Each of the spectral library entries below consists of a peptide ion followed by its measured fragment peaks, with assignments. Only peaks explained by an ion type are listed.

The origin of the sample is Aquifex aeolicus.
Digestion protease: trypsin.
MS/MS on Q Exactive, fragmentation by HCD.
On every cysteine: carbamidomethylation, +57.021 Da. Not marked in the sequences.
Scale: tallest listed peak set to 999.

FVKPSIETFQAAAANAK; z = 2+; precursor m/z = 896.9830
218.151|81 (y2+)
219.150|244 (a2+)
228.171|76 (internal-VK)
403.227|102 (y4+)
474.264|137 (y5+)
709.870|106 (y14++)
773.917|425 (y15++)
992.518|207 (y10+)
1121.562|194 (y11+)
1234.635|88 (y12+)
1401.707|125 (y14-NH3+)
1418.731|999 (y14+)
Confidence: high

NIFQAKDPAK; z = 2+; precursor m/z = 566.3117
169.098|52 (internal-PA)
200.139|999 (a2+)
218.149|81 (y2+)
228.134|266 (b2+)
276.134|80 (internal-FQ)
297.193|51 (y3-H2O+)
315.167|34 (internal-AKD)
315.202|753 (y3+)
347.174|52 (internal-FQA)
375.204|91 (b3+)
430.231|118 (y4+)
443.222|59 (internal-QAKD)
452.748|122 (y8++)
558.325|94 (y5+)
574.301|54 (b5+)
629.361|234 (y6+)
740.398|66 (y7-NH3+)
757.419|187 (y7+)
817.416|220 (b7+)
904.489|620 (y8+)
Confidence: high

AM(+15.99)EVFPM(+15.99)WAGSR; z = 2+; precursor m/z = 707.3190
155.081|268 (b2-CH4SO+)
175.119|289 (y1+)
219.080|533 (b2+)
284.123|209 (b3-CH4SO+)
348.121|512 (b3+)
376.152|218 (internal-M(+15.99)EV)
383.192|195 (b4-CH4SO+)
390.207|126 (y4+)
419.194|183 (a4+)
447.192|188 (b4+)
675.321|166 (parent-CH4SO++)
756.379|528 (y7-CH4SO+)
820.379|999 (y7+)
903.451|490 (y8-CH4SO+)
967.448|500 (y8+)
1066.516|201 (y9+)
1131.564|353 (y10-CH4SO+)
1195.544|286 (y10+)
Confidence: high

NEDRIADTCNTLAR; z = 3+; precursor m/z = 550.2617
175.119|403 (y1+)
199.071|166 (internal-DT-H2O)
216.098|501 (a2+)
217.083|147 (internal-DT)
246.155|411 (y2+)
359.239|544 (y3+)
460.289|545 (y4+)
556.328|238 (y5-H2O+)
557.305|488 (y5-NH3+)
574.332|999 (y5+)
611.284|189 (b5-NH3+)
699.334|211 (b6+)
703.348|507 (y12++)
717.331|251 (y6-NH3+)
734.354|731 (y6+)
767.865|423 (y13++)
797.345|253 (b7-NH3+)
814.368|480 (b7+)
915.413|282 (b8+)
1075.442|197 (b9+)
Confidence: high